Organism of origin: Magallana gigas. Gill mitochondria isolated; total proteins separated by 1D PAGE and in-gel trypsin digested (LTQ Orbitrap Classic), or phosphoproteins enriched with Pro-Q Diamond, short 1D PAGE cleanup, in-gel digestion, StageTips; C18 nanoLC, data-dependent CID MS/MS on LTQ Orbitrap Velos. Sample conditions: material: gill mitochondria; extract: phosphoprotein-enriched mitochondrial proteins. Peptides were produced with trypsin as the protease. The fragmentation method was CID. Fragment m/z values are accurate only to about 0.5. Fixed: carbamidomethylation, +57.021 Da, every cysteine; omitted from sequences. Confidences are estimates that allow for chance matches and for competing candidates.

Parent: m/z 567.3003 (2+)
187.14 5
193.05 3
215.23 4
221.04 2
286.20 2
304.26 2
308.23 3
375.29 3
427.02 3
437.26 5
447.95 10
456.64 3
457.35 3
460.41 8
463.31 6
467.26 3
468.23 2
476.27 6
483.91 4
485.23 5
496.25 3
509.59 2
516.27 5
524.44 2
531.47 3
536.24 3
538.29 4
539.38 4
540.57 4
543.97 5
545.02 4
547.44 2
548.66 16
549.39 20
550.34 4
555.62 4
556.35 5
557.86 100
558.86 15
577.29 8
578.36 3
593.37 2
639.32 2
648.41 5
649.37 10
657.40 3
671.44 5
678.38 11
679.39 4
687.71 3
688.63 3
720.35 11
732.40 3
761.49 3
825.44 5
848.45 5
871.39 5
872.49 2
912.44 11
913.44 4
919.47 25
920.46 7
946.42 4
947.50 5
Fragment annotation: y4 463.31; y5 +W 649.37; y6 +A 720.35; y7 +Q 848.45; y8 +A 919.47; y8++ 460.41; b2 +TI 215.23; b3 +A 286.20; b5 +QA 485.23; b6 +W 671.44; b5-H2O 467.26; a2 187.14; p-H2O++ 557.86; y8 13C 920.46
Peptide: TIAQAWTQSK (99%)
Modifications: none; Molecular formula: C50H80N14O16; Precursor error: -1.4 ppm; Bond coverage: 5 of 9; Observed mass: 1132.586 Da; Residues whose order the peaks leave open: T1-I2, T7-K10